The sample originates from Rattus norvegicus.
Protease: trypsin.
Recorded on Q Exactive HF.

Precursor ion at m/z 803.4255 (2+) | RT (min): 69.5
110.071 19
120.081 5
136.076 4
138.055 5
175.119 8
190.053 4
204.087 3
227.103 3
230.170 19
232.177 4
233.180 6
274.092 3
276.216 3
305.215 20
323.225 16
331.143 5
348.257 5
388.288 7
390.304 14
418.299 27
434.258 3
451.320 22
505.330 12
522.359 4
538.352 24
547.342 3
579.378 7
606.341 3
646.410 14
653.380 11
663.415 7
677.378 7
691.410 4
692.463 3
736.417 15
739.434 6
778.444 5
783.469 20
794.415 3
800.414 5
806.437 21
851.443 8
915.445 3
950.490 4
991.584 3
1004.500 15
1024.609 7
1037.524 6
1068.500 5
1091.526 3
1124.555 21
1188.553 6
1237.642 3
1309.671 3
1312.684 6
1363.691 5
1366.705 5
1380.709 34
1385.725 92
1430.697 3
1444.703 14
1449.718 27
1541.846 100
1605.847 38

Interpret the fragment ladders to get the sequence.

Precursor m/z 803.4255, charge 2+, neutral mass 1604.836 Da.

Take water plus a proton (19.018) as the start and read the y series from the C-terminus:
y1 451.320: +432.302 = K(+304.21)
y2 538.352: +87.032 = S
y3 653.380: +115.028 = D
y4 800.414: +147.034 = M(+15.99)
y5 915.445: +115.031 = D
y7 1188.553: +273.108 = possibly C(+57.02) + L/I, or S + W
Interval from the last y ion to the full peptide (MH+): 417.29 = L/I with the terminal +304.21

Reading from the N-terminal end, the b series starts at a proton (1.007):
b1 418.299: +417.292 = L/I with the terminal +304.21
b2 505.330: +87.031 = S
b3 691.410: +186.080 = W
b4 806.437: +115.027 = D
b6 1068.500: +262.063 = possibly D + M(+15.99), or M + M
Gap from the last b ion to MH+ - H2O: 519.33 = possibly K(+304.21) + S

The peptide (tmtpro)-ISWDM(ox)DSK(tmtpro) is the match, with a theoretical mass of 1604.837 Da. Caveat: nothing in these steps tells L from I.

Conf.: confident, 99%
Ions assigned: whole tag 305.215, a1 390.304, b1 418.299, y1 451.320, b2 505.330, y2 538.352, y3 653.380, a3 663.415, b3 691.410, y4-CH4SO 736.417, a4 778.444, precursor-H2O++ 794.415, y4 800.414, b4 806.437, y5-CH4SO 851.443, y5 915.445, b6-CH4SO 1004.500, y6-CH4SO 1037.524, b6 1068.500, b7-CH4SO 1091.526, y7-CH4SO 1124.555, y7 1188.553, precursor 1605.847